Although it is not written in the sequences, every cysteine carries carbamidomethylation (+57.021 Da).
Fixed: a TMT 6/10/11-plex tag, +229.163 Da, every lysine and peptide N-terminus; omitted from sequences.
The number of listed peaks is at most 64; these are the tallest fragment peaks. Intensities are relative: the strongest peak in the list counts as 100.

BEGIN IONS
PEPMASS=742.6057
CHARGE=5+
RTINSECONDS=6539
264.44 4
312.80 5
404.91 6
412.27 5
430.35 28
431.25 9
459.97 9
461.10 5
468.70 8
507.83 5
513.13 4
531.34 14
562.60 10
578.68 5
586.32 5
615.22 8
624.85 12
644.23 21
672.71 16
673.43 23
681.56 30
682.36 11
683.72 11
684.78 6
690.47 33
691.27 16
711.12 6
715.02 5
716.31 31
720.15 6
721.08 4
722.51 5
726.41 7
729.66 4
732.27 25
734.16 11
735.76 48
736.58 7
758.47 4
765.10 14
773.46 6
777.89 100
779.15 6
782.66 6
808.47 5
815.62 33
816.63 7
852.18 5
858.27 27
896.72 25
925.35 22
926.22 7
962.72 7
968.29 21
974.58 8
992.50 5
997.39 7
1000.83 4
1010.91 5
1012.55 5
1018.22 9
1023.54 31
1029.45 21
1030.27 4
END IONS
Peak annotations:
| m/z | ion |
|---|---|
| 531.34 | y9^2+ |
| 765.10 | y13^2+ |
| 615.22 | y16^3+ +SAR |
| 644.23 | y17^3+ +S |
| 673.43 | y18^3+ +S |
| 716.31 | y19^3+ +E |
| 777.89 | y21^3+ +LA |
| 815.62 | y22^3+ +L |
| 1029.45 | y28^3+ |
| 430.35 | b2 +LS |
| 808.47 | b6 |
| 1023.54 | b8 +QS |
| 690.47 | b11^2+ +DQL |
| 412.27 | b2-18 |
| 925.35 | y25^3+ or b16-18^2+ |
| 431.25 | b2 isotope |
Peptide matches:
1. LSPPPSQSDQLLAESSSARPQLELHLRPQAAR	high, 99%
Modified residues: only the fixed ones
Formula: C157[13C]4H267N48[15N]O51
Precursor error: +0.3 ppm
Matched intensity: 46%
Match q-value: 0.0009
Precursor neutral mass: 3707.992 Da

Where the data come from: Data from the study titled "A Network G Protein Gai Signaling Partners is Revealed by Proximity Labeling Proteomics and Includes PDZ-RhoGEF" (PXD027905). Taxonomy: Homo sapiens. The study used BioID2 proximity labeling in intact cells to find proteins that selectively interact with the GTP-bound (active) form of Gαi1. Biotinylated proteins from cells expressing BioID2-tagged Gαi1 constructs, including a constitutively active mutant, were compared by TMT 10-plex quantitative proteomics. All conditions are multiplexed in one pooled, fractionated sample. The enzyme used for digestion was trypsin. Run on Orbitrap Fusion, fragmented with CID. Expect fragment mass errors of up to 0.5 m/z.